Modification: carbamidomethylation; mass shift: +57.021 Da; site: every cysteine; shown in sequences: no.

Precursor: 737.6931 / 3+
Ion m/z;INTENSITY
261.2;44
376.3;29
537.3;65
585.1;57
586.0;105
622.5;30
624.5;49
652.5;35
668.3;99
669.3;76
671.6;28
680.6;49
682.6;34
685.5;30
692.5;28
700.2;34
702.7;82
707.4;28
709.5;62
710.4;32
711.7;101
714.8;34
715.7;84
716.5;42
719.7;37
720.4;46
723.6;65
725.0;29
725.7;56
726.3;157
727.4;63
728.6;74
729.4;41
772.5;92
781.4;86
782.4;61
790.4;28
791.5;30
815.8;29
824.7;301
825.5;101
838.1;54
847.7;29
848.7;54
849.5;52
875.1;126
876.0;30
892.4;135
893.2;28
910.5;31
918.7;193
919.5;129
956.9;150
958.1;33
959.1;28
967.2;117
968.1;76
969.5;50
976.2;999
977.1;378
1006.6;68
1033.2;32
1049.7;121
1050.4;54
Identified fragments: y4 (537.3), y5 (668.3), y6 (781.4), y13^2+ (824.7), y14^2+ (875.1), y15^2+ (918.7), y16^2+ (976.2), y17^2+ (1049.7), b2 (261.2), b3 (376.3), b12^2+ (715.7), b13^2+ (772.5), b14^2+ (838.1), y7-H2O (892.4), y7-H2O isotope (893.2)
Top candidate: IFDSTYPYKEGEIMYVQK (0.99)
Mods: none; Mass error: -1.4 ppm; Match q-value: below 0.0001

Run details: This sample is of Magallana gigas origin. Enzyme: trypsin. The fragment scans are low resolution (about ±0.5 m/z).